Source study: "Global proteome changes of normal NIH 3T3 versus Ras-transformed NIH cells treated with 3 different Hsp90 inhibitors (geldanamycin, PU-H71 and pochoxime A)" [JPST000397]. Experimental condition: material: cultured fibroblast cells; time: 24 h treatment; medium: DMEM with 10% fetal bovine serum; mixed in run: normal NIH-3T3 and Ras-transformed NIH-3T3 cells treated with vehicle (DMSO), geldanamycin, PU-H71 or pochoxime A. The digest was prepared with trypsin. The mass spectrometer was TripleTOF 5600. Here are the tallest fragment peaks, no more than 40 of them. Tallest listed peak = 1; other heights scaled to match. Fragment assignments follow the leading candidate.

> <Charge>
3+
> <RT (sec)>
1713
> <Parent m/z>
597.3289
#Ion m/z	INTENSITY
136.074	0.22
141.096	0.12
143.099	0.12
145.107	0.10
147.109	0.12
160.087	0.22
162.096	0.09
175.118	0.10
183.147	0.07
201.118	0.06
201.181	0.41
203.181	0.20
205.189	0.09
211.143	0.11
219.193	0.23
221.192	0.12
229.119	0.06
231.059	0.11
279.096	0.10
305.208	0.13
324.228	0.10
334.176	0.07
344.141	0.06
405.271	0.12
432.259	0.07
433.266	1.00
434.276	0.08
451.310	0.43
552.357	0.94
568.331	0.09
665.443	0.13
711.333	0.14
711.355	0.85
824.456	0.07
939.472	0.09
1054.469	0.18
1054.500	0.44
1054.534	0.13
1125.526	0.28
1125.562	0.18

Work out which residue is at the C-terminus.
The residue is lysine (K).

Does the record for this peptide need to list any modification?
Yes. Mods: an iTRAQ 8-plex tag on the N-terminus and an iTRAQ 8-plex tag on K10.

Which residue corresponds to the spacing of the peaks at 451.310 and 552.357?
A difference of 101.047 is observed; it matches threonine (T), residue mass 101.048.

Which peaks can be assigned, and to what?
y1 +K(itraq8) = 451.310; y2 +T = 552.357; y3 +I = 665.443; b1 +(itraq8)-Q = 433.266; b3 +YD = 711.355; b4 +I = 824.456; b5 +D = 939.472; b6 +D = 1054.500; b7 +A = 1125.526; y3-H2O++ = 324.228; a1 = 405.271; a2 = 568.331; internal DD = 231.059; internal YD = 279.096; internal DID = 344.141; imm Y = 136.074; cleaved tag = 305.208

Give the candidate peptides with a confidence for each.
(itraq8)-QYDIDDAITK(itraq8) [confident, 99%]

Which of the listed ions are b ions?
b1, b3, b4, b5, b6 and b7.

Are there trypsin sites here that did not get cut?
Missed cleavages: none.

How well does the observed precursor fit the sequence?
The mass error is -3.9 ppm, as the calculated m/z is 597.3312.

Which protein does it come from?
Plectin (Plec, Q9QXS1), residues 4346 to 4355.